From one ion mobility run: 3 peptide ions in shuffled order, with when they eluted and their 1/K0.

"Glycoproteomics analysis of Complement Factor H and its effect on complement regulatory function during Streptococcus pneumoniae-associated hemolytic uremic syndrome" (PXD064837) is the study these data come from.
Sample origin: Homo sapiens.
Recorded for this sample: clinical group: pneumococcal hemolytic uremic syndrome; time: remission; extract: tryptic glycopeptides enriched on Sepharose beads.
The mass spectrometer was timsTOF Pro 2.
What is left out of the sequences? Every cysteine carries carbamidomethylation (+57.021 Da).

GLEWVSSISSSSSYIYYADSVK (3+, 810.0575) RT 17.8 min; 1/K0 = 1.086
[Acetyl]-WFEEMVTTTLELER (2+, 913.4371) RT 8.4 min; 1/K0 = 1.065
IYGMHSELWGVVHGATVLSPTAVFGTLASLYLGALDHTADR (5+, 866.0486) RT 26.6 min; 1/K0 = 1.086